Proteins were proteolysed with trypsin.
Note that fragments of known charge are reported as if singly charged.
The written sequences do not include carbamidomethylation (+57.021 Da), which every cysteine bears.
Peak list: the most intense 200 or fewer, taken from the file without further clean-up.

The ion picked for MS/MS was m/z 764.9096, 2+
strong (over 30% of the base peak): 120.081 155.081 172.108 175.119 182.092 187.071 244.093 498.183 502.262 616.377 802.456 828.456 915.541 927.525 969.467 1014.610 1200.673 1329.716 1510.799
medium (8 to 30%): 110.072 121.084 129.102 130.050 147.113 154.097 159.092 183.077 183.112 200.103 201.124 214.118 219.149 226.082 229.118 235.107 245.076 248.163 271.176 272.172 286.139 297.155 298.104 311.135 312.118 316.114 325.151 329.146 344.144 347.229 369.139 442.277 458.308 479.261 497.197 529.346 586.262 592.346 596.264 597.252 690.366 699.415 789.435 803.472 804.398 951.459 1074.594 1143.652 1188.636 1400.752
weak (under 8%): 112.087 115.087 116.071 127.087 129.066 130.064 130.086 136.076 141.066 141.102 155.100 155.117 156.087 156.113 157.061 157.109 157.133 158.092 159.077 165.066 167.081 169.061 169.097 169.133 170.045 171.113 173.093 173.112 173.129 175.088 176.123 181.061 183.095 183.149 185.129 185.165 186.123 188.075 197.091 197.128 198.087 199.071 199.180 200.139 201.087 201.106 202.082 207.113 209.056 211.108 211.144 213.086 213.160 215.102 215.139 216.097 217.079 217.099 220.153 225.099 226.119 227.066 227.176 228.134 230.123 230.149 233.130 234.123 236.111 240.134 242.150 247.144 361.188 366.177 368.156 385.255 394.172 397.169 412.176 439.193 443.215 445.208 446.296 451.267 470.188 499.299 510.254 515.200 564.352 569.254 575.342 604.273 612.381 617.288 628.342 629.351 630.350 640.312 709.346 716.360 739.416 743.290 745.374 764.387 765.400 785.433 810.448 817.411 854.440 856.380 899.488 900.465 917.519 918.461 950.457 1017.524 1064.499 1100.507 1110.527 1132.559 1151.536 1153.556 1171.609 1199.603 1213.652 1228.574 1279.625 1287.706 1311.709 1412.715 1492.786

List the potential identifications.
QAEGEVLWSAGIIR
Estimated probability: 0.99

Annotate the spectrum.
imm. R-17 (112.087), AG internal (129.066), SA-18 internal (141.066), y1-18 (157.109), y1-17 (158.092), SA internal (159.077), imm. W (159.092), EG-18 internal (169.061), GI internal (171.113), a2 (172.108), AE-28 internal (173.093), a2 iso1 (173.112), y1 (175.119), y1 iso1 (176.123), b2-18 (182.092), b2-17 (183.077), b2-18 iso1 (183.095), VL-28 internal (185.165), EG internal (187.071), EG internal iso1 (188.075), SAG-18 internal (198.087), II-28 internal (199.180), b2 (200.103), AE internal (201.087), b2 iso1 (201.106), EV-28 internal (201.124), EV-18 internal (211.108), VL internal (213.160), SAG internal (216.097), II internal (227.176), EV internal (229.118), EV internal iso1 (230.123), AGI internal (242.150), y2-17 (271.176), GEV internal (286.139), EGE-18 internal (298.104), b3-18 (311.135), b3-17 (312.118), EGE internal (316.114), b3 (329.146), b4-18 (368.156), b4-17 (369.139), y4 (458.308), b5-18 (497.197), b5-17 (498.183), y9-17(2+) (499.299), y5 (529.346), b6-18 (596.264), b6-17 (597.252), y6 (616.377), b7-18 (709.346), y7-17 (785.433), y7 (802.456), y8 (915.541), y9 (1014.610), b11-18 (1110.527), y10 (1143.652), y11 (1200.673), y12-18 (1311.709), y12 (1329.716), y13 (1400.752)

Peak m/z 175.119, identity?
That peak, m/z 175.119, is y1: the last residue (R), charge 1+.

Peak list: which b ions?
b2 and b3.

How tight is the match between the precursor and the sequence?
Against the calculated m/z of 764.9095, the error is +0.1 ppm.